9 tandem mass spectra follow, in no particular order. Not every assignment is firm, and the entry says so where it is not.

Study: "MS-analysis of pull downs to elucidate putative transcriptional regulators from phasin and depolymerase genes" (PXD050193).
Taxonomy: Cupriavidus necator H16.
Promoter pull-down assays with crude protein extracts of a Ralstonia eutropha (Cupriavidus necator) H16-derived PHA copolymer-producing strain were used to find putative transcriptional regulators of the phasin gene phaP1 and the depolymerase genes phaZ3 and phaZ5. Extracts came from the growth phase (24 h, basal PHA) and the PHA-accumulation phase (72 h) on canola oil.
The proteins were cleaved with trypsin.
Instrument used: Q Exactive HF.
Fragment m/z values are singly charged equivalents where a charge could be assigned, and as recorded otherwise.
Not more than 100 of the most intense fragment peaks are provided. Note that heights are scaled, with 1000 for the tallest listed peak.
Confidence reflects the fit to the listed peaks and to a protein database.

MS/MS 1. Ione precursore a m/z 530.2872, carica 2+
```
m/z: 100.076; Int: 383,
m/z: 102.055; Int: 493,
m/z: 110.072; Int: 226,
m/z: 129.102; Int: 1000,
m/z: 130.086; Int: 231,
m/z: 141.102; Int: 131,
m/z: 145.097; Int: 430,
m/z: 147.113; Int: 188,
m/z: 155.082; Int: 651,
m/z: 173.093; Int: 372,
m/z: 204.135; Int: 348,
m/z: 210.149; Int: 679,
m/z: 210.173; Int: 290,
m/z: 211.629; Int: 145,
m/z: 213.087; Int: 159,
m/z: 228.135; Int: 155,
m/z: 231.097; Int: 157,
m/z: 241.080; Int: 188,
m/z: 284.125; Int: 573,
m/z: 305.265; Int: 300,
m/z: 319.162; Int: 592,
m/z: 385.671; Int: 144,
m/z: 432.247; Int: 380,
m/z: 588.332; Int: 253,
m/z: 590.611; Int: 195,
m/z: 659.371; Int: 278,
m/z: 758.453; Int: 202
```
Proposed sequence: ATEVAGVID(+57.02)K
Assignment confidence: moderate
Observed mass: 1058.560 Da
Fragment assignments:
  102.055 E immonium
  129.102 y1-H2O
  130.086 y1-NH3
  145.097 a2
  147.113 y1
  155.082 b2-H2O
  173.093 b2
  213.087 int. TE-H2O
  228.135 int. VAG
  231.097 int. TE
  284.125 b3-H2O
  319.162 y2
  432.247 y3
  588.332 y5
  659.371 y6
  758.453 y7

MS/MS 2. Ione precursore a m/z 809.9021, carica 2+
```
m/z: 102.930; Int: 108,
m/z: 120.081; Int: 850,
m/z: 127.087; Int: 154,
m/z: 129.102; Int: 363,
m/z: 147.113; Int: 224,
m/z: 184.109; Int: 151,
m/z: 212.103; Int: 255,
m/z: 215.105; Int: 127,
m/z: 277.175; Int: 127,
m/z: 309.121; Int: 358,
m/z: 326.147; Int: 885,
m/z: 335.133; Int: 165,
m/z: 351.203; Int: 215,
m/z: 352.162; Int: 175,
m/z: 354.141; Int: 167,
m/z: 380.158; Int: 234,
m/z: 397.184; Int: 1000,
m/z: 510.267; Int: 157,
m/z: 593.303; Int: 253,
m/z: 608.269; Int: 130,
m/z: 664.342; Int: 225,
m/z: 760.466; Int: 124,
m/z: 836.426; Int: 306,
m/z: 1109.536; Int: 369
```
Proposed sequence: (+26.02)-QGNALSWATAGGQGFK
Assignment confidence: strong
Precursor error: -0.2 ppm; Bond coverage: 9 of 15; Protein's organism: Cupriavidus necator; Observed mass: 1617.790 Da
Fragment assignments:
  120.081 F immonium
  127.087 a1
  129.102 y1-H2O
  147.113 y1
  184.109 a2
  212.103 b2
  309.121 b3-NH3
  326.147 b3
  351.203 y3
  380.158 b4-NH3
  397.184 b4
  510.267 b5
  593.303 y6
  664.342 y7
  836.426 y9
  1109.536 y11

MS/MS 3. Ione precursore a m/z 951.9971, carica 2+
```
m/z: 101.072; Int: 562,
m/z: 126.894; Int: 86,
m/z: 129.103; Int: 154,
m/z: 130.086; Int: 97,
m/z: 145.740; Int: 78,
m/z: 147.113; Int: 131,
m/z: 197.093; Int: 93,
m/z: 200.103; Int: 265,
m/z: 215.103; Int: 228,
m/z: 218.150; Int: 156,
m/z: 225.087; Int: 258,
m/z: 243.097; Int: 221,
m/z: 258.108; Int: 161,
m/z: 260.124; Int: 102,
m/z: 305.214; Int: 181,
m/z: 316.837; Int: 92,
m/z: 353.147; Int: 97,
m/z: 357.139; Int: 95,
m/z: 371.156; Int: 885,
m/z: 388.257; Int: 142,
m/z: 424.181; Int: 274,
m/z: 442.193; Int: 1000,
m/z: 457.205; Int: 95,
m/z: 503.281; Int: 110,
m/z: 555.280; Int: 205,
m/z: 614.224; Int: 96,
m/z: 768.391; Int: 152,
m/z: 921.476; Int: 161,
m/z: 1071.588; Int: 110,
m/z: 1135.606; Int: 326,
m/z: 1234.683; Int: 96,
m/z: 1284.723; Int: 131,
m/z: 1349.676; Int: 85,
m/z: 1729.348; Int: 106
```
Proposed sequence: (+42.01)-AEQALNVTLSAIM(+15.99)DAVAK
Assignment confidence: strong
Formula: C81H139N21O29S; Precursor error: +1.5 ppm; Bond coverage: 11 of 17; Protein's organism: Cupriavidus necator; Observed mass: 1901.980 Da
Fragment assignments:
  101.072 Q immonium
  129.103 y1-H2O
  130.086 y1-NH3
  147.113 y1
  200.103 int. QA
  215.103 a2
  218.150 y2
  225.087 b2-H2O
  243.097 b2
  258.108 int. EQ
  353.147 b3-H2O
  371.156 b3
  388.257 y4
  424.181 b4-H2O
  442.193 b4
  503.281 y5
  555.280 b5
  768.391 b7
  921.476 y9
  1135.606 y11
  1234.683 y12
  1284.723 y13-CH4SO

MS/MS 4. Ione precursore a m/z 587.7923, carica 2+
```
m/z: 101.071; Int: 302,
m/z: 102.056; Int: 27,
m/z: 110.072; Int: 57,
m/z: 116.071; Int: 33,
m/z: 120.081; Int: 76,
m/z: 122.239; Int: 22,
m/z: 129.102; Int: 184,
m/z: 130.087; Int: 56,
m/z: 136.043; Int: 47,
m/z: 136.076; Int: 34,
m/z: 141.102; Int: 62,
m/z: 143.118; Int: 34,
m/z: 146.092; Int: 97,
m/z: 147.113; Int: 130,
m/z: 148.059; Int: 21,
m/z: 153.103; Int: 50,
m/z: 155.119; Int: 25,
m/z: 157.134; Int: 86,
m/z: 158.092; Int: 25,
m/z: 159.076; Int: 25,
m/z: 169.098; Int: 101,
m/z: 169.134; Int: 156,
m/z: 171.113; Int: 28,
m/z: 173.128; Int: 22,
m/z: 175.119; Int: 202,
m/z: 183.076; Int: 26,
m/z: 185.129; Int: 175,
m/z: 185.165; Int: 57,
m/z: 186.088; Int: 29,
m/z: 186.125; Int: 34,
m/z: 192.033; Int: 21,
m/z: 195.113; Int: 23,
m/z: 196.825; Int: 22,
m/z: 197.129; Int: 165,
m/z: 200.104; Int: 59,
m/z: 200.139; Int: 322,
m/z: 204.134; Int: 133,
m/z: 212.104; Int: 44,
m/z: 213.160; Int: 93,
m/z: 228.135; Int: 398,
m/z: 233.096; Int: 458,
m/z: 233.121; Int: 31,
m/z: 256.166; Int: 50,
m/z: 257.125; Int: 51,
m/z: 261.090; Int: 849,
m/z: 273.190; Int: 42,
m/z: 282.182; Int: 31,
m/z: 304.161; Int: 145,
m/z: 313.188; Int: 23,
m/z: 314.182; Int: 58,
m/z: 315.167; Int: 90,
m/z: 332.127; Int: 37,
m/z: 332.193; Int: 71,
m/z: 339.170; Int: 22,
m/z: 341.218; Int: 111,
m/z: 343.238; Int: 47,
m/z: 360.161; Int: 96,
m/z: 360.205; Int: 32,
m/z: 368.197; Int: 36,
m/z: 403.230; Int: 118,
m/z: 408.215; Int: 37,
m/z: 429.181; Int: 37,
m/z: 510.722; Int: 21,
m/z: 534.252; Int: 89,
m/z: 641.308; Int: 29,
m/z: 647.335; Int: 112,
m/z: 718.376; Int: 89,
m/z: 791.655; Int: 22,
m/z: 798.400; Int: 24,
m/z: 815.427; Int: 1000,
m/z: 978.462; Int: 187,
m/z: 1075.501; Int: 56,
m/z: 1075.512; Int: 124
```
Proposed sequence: VPM(+31.99)PALTEER
Assignment confidence: strong
Formula: C49H83N13O18S; Precursor error: +0.1 ppm; Bond coverage: 8 of 9; Protein's organism: Cupriavidus necator; Observed mass: 1173.570 Da
Fragment assignments:
  102.056 E immonium
  158.092 y1-NH3
  169.134 a2
  175.119 y1
  197.129 b2
  282.182 int. PAL
  304.161 y2
  315.167 y5-H2O++
  332.127 int. M(+31.99)PA
  360.161 b3
  408.215 y7++
  429.181 int. PM(+31.99)PA
  534.252 y4
  647.335 y5
  718.376 y6
  798.400 y7-NH3
  815.427 y7
  978.462 y8
  1075.512 y9

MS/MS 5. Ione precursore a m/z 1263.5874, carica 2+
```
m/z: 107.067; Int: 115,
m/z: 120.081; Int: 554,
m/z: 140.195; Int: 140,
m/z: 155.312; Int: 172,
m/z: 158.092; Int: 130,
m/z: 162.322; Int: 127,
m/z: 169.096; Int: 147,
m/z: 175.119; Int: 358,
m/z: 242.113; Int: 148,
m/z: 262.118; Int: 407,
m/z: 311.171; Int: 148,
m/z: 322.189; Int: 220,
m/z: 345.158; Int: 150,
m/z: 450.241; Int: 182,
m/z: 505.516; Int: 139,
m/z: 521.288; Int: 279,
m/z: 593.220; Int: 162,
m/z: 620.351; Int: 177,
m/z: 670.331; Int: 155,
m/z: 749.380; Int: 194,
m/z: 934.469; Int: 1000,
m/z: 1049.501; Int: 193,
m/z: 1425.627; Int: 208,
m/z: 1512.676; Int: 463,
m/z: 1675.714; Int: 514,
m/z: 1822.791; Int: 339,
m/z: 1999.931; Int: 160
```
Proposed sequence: FGGLTASAFYSFNNN(+0.98)GQEVAGAFR
Assignment confidence: strong
Formula: C114H160N30O36; Precursor error: -0.4 ppm; Bond coverage: 9 of 23; Protein's organism: Cupriavidus necator; Observed mass: 2525.160 Da
Fragment assignments:
  120.081 F immonium
  158.092 y1-NH3
  175.119 y1
  262.118 b3
  322.189 y2
  450.241 y4
  521.288 y5
  620.351 y6
  749.380 y7
  934.469 y9
  1049.501 y10

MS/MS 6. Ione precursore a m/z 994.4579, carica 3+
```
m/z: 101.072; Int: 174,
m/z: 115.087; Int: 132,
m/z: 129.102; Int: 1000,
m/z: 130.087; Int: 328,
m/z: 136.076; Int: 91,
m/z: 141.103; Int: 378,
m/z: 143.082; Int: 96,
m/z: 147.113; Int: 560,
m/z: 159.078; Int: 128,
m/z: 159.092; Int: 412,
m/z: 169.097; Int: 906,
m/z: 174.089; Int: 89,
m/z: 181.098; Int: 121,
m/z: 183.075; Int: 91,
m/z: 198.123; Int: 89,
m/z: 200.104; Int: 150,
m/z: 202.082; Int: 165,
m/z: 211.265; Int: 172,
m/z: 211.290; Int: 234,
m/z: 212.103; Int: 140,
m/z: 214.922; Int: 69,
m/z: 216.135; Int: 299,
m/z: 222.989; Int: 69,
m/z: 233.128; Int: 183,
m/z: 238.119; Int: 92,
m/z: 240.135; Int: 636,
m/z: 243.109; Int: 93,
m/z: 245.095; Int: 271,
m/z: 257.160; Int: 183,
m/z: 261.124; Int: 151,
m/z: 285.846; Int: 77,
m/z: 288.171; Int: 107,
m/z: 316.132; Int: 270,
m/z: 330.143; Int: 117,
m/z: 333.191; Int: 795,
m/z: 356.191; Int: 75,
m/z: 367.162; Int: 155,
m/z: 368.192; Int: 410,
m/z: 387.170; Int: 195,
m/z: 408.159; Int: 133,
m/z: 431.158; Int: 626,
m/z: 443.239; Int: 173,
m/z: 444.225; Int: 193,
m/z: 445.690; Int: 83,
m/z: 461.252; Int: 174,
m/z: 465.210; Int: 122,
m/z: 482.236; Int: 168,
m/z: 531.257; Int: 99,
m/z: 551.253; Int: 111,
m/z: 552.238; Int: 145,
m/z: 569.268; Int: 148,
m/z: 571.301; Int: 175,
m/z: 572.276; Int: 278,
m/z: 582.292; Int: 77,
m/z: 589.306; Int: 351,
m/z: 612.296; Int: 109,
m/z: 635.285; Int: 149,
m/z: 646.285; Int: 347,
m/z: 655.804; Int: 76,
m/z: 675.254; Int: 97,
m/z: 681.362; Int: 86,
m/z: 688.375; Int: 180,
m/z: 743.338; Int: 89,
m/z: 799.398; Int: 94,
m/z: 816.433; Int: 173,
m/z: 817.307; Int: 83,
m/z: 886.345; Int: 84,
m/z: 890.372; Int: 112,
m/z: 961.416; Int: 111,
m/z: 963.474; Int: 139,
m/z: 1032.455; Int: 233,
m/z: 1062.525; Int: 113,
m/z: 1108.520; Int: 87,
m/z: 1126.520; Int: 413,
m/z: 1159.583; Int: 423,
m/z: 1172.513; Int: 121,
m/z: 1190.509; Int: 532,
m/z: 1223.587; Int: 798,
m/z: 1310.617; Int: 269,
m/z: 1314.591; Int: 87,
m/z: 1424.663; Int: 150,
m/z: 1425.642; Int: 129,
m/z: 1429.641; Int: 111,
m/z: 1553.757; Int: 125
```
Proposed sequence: SKPMADPM(+31.99)AASAPAAQNSPYM(+15.99)QVQQWK
Assignment confidence: weak
Next best: SKPM(+31.99)ADPMAASAPAAQNSPYM(+15.99)QVQQWK - very weak
Localization is not certain.
Protein's organism: Cupriavidus necator; Observed mass: 2980.352 Da
Fragment assignments, assuming the first:
  101.072 Q immonium
  115.087 int. AA-CO
  129.102 y1-H2O
  130.087 y1-NH3
  136.076 Y immonium
  141.103 int. AP-CO
  143.082 int. AA
  147.113 y1
  159.078 int. AS
  159.092 W immonium
  169.097 int. AP
  198.123 b2-H2O
  200.104 int. AQ
  202.082 int. NS
  216.135 b2
  233.128 int. PY-CO
  240.135 int. APA
  243.109 int. QN
  261.124 int. PY
  333.191 y2
  356.191 int. QVQ
  368.192 int. PAAQ
  408.159 int. PYM(+15.99)
  443.239 y3-H2O
  444.225 b4
  445.690 b8++
  461.252 y3
  482.236 y7++
  569.268 int. PAAQNS
  571.301 y4-H2O
  572.276 y4-NH3
  589.306 y4
  612.296 y9++
  635.285 b13-H2O++
  655.804 y10++
  688.375 y5
  799.398 y6-NH3
  816.433 y6
  890.372 b8
  961.416 b9
  963.474 y7
  1032.455 b10
  1126.520 y8
  1159.583 y9-CH4SO
  1172.513 b12-H2O
  1190.509 b12
  1223.587 y9
  1310.617 y10
  1424.663 y11
  1429.641 b15

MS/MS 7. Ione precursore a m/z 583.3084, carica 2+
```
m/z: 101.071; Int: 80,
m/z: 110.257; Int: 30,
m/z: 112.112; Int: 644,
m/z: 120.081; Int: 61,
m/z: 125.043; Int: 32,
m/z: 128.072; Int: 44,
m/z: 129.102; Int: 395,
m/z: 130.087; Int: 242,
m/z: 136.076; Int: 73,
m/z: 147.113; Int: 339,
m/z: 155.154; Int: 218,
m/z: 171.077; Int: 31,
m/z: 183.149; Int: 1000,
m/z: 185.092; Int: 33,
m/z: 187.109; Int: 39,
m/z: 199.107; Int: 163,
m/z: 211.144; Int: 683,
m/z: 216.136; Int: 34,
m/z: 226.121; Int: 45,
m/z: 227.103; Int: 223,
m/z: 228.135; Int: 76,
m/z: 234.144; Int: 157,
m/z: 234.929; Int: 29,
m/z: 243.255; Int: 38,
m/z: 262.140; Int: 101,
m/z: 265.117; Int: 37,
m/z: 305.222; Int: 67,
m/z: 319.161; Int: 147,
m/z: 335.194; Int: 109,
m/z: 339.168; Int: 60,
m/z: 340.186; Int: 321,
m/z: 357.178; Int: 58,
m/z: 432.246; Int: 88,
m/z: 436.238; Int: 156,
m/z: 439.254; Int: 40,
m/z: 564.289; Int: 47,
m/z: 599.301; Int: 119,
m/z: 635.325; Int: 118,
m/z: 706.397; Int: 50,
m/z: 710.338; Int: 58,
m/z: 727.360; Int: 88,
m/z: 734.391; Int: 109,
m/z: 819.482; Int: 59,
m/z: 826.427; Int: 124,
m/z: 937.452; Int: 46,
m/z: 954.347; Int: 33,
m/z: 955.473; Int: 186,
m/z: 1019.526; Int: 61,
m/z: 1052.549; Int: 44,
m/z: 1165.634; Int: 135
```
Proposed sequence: (+26.02)-IAEVQYTTSK
Assignment confidence: strong
Precursor error: -0.3 ppm; Bond coverage: 8 of 9; Protein's organism: Cupriavidus necator; Observed mass: 1164.602 Da
Fragment assignments:
  101.071 Q immonium
  112.112 a1
  129.102 y1-H2O
  130.087 y1-NH3
  136.076 Y immonium
  147.113 y1
  183.149 a2
  211.144 b2
  216.136 y2-H2O
  228.135 int. VQ
  234.144 y2
  265.117 int. YT
  335.194 y3
  339.168 int. EVQ-H2O
  340.186 b3
  357.178 int. EVQ
  436.238 y4
  439.254 b4
  599.301 y5
  710.338 y6-NH3
  727.360 y6
  826.427 y7
  937.452 y8-H2O
  955.473 y8

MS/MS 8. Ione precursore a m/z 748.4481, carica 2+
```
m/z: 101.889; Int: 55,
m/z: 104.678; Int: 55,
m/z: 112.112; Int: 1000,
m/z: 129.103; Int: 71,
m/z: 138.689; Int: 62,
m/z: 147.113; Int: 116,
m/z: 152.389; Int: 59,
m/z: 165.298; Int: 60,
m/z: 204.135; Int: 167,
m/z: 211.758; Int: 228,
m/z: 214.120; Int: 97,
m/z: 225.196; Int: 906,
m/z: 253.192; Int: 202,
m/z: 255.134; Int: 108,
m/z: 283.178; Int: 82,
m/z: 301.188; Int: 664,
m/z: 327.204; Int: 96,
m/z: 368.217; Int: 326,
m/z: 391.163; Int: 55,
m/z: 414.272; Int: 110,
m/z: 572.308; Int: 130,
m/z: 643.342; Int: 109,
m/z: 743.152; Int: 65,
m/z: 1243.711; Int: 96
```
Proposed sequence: (+26.02)-LLDFGAIVNILPGK
Assignment confidence: strong
Precursor error: +0.4 ppm; Bond coverage: 8 of 13; Protein's organism: Cupriavidus necator; Observed mass: 1494.882 Da
Fragment assignments:
  112.112 a1
  129.103 y1-H2O
  147.113 y1
  204.135 y2
  214.120 int. VN
  225.196 a2
  253.192 b2
  283.178 y3-H2O
  301.188 y3
  327.204 int. IVN
  368.217 b3
  391.163 int. DFGA
  414.272 y4
  572.308 b5
  643.342 b6
  1243.711 y12

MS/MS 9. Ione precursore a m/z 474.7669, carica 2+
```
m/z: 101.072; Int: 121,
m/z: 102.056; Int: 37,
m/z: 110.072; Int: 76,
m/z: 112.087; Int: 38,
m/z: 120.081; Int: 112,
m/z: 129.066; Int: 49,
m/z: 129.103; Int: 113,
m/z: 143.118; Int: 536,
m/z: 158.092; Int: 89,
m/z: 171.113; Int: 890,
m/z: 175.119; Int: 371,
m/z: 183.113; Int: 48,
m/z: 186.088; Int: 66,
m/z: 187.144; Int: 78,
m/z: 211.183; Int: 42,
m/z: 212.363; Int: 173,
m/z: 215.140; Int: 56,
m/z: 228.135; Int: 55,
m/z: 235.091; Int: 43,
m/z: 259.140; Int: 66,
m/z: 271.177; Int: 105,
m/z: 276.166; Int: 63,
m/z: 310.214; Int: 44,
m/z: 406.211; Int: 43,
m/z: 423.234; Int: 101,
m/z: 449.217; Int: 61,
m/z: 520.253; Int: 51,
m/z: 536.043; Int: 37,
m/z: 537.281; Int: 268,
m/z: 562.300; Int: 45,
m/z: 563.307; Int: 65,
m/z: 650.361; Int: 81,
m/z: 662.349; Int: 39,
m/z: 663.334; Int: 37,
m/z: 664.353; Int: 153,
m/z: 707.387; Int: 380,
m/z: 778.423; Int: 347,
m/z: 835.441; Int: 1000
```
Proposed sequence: IGAGLNFTR
Assignment confidence: very strong
Formula: C42H69N13O12; Precursor error: +0.4 ppm; Bond coverage: 8 of 8; Protein's organism: Cupriavidus necator; Observed mass: 947.519 Da
Fragment assignments:
  101.072 int. GA-CO
  112.087 R-NH3 immonium
  120.081 F immonium
  129.066 int. GA
  143.118 a2
  158.092 y1-NH3
  171.113 b2
  175.119 y1
  186.088 int. GAG
  228.135 int. LN
  259.140 y2-NH3
  276.166 y2
  406.211 y3-NH3
  423.234 y3
  520.253 y4-NH3
  537.281 y4
  650.361 y5
  707.387 y6
  778.423 y7
  835.441 y8